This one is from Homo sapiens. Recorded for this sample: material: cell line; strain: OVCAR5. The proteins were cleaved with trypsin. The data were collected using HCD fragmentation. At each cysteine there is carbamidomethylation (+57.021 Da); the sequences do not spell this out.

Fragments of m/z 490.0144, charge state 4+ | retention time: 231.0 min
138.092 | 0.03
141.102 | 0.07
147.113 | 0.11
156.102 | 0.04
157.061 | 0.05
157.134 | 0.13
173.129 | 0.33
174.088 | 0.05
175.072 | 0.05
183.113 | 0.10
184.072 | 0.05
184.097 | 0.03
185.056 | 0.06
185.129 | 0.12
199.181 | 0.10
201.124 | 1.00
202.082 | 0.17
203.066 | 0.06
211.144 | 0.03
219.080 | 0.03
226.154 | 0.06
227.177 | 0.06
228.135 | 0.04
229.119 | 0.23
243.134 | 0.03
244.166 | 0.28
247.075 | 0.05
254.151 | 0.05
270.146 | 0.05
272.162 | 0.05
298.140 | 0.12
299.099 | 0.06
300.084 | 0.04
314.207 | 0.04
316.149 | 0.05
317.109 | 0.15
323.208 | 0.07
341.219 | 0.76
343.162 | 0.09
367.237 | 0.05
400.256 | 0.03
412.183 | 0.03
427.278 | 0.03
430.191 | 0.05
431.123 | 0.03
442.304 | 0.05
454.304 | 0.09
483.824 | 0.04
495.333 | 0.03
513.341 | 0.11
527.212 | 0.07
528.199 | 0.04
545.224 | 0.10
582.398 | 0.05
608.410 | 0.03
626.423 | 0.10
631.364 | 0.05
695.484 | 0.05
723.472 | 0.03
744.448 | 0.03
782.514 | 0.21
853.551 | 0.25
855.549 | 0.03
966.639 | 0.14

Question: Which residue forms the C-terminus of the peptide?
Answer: Lysine (K)

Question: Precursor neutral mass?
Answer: Applying (m/z − 1.00728) × 4 yields 1956.028 Da.

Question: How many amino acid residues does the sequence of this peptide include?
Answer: 18 residues long.

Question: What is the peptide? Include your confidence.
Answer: DLNSDMDSILASLKLPPK [very high]

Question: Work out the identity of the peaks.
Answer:
mz,ion
147.113,y1+
157.134,int(LA-CO)
174.088,int(NS-CO)
175.072,int(SD-CO)
184.072,int(NS-H2O)
185.056,int(SD-H2O)
185.129,int(LA)
199.181,int(IL-CO)
201.124,a2+
202.082,int(NS)
203.066,int(SD)
211.144,int(LP)
219.080,int(DM-CO)
226.154,y2-H2O+
227.177,int(IL)
228.135,int(LN)
229.119,b2+
244.166,y2+
247.075,int(DM)
254.151,int(LAS-H2O)
272.162,int(LAS)
298.140,int(DSI-H2O)
299.099,int(NSD-H2O)
314.207,int(SIL)
316.149,int(DSI)
317.109,int(NSD)
323.208,y3-H2O+
341.219,y3+
343.162,b3+
400.256,int(ASLK)
412.183,b4-H2O+
427.278,y8++
430.191,b4+
442.304,int(SLKL)
454.304,y4+
483.824,y9++
527.212,b5-H2O+
528.199,b5-NH3+
545.224,b5+
582.398,y5+
695.484,y6+
782.514,y7+
853.551,y8+
966.639,y9+

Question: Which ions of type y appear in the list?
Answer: y1, y2, y3, y4, y5, y6, y7, y8 and y9.

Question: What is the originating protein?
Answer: Trifunctional enzyme subunit alpha, mitochondrial (HADHA, P40939), residues 647 to 664.

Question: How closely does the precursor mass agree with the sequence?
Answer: m/z (calc) = 490.0132; error = +2.4 ppm.